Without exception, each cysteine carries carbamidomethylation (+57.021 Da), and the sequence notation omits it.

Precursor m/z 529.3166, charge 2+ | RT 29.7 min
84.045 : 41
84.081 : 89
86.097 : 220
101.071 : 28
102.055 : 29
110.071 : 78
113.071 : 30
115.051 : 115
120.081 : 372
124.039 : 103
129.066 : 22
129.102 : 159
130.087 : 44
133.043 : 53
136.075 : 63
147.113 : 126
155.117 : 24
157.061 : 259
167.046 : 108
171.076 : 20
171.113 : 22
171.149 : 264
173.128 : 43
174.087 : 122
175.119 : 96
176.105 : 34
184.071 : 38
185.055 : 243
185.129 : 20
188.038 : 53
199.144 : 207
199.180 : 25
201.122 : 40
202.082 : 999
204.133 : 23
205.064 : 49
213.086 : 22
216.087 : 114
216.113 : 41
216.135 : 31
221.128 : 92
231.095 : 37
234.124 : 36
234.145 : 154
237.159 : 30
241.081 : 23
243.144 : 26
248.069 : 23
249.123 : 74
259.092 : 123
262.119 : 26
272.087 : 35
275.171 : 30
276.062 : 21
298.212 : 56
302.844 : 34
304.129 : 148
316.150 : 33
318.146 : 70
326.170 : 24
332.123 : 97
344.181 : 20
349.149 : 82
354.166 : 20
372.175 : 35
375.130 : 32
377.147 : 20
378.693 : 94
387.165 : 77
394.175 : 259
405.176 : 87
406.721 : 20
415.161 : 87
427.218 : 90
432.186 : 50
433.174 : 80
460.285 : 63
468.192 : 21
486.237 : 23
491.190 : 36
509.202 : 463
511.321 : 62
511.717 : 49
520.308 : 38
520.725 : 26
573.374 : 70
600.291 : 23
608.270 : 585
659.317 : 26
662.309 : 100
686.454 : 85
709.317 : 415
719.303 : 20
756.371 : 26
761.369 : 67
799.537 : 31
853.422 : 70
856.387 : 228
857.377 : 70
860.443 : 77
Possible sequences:
- EEILLANKK (good)
Formula: C47H84N12O15
Precursor mass error: +0.7 ppm
Share of listed intensity explained: 13%
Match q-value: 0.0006
Taxon: Mus musculus
Observed mass: 1056.619 Da
Residues whose order the peaks leave open: A6-K8
What each peak is: 84.05 E-H2O immonium | 84.08 K-NH3 immonium | 86.10 L/I immonium | 102.06 a1 | 129.10 y1-H2O | 130.09 y1-NH3 | 147.11 y1 | 231.10 a2 | 241.08 b2-H2O | 259.09 b2 | 344.18 a3 | 354.17 b3-H2O | 372.18 b3 | 460.29 y4 | 520.31 p-H2O++ | 573.37 y5 | 686.45 y6 | 799.54 y7
Likely co-fragmented peptide: VVVVGDQSAGK, 2+, precursor 529.80. Ions: 199.14 b2 | 204.13 y2 | 275.17 y3 | 298.21 b3 | 662.31 y7 | 860.44 y9

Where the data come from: Species: Mus musculus. Experimental condition: strain: C57BL/6; material: jejunum enterocytes. The digest was prepared with trypsin. The experiment used HCD for fragmentation.